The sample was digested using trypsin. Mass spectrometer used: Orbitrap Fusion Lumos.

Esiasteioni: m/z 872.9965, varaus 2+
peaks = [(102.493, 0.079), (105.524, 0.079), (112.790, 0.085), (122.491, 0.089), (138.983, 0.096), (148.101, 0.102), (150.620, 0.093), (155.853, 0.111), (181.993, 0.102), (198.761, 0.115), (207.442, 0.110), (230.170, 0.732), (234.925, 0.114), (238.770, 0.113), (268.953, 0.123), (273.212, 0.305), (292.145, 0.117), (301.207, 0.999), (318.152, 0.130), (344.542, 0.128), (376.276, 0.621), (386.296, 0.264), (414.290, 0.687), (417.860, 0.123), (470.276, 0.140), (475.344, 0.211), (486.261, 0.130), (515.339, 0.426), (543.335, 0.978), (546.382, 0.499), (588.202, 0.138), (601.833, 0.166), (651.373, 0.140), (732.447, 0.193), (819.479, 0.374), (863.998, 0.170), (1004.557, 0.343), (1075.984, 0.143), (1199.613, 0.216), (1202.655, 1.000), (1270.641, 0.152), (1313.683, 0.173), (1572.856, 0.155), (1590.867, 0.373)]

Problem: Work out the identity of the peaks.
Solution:
mz,ion
1202.66,y10
301.21,b1
543.34,b3
230.17,whole tag
414.29,b2
376.28,y1
546.38,y3
515.34,a3
819.48,y6
1004.56,y8
273.21,a1
386.30,a2
1199.61,b10
475.34,y2
732.45,y5
1313.68,y11-H2O
864.00,p-H2O++
601.83,y10++
1270.64,b11

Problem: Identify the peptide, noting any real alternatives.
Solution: (+229.16)-ALEPTGQSGEAVK(+229.16), very high